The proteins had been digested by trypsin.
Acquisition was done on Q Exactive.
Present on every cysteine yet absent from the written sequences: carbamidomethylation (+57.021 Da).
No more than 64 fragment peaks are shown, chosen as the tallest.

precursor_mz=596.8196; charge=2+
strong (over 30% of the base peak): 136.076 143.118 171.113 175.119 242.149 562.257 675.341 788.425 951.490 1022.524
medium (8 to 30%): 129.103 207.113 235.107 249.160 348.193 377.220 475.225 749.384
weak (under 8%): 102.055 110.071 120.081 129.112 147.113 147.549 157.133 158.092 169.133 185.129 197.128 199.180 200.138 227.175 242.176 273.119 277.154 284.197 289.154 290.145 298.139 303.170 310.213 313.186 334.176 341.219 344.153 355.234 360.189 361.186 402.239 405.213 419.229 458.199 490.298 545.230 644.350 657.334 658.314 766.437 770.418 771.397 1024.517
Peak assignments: 675.341 y6 | 171.113 b2 | 143.118 a2 | 562.257 y5 | 788.425 y7 | 1022.524 y9 | 242.149 b3 | 951.490 y8 | 175.119 y1 | 136.076 imm Y | 235.107 int. AY | 207.113 int. AY-28 | 348.193 int. AYL | 475.225 y4 | 249.160 int. YL-28 | 377.220 a4 | 277.154 int. YL | 405.213 b4 | 273.119 y2-17 | 658.314 y6-17 | 199.180 int. LL-28 | 361.186 y3 | 334.176 int. VAY | 545.230 y5-17 | 458.199 y4-17 | 657.334 y6-18 | 771.397 y7-17 | 158.092 y1-17 | 344.153 y3-17 | 770.418 y7-18 | 290.145 y2 | 227.175 int. LL | 129.112 imm R
Candidate: AVAYLLSNADR - 99%
Modified residues: none
Intensity explained: 90%
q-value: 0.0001
Neutral mass: 1191.625 Da